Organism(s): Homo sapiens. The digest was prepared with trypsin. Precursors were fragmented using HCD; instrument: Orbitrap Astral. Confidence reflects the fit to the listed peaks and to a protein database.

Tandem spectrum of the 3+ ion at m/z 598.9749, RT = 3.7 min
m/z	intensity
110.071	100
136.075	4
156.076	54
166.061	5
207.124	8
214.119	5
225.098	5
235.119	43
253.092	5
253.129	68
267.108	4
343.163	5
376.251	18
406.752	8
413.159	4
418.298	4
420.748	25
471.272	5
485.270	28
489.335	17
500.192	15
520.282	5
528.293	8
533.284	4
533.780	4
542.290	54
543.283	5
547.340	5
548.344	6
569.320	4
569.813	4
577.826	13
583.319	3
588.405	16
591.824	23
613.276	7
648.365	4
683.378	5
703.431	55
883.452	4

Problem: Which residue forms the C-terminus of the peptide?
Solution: Histidine, H.

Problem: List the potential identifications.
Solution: (tmtpro)-ALVDHENVISC(cam)PH [confident]

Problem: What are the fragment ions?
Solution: imm(H) = 110.071; y1 = 156.076; NV internal = 214.119; DH-CO internal = 225.098; y2-H2O = 235.119; DH internal = 253.092; y2 = 253.129; HE internal = 267.108; ENV internal = 343.163; b1 = 376.251; y3 = 413.159; b5^2 = 420.748; b6^2 = 485.270; b2 = 489.335; y4 = 500.192; b7-H2O^2 = 533.284; b7-NH3^2 = 533.780; b7^2 = 542.290; b3 = 588.405; b8^2 = 591.824; y5 = 613.276; b9^2 = 648.365; b4 = 703.431

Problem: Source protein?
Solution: D-3-phosphoglycerate dehydrogenase (PHGDH, O43175), residues 271 to 283.

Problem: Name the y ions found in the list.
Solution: y1, y2, y3, y4 and y5.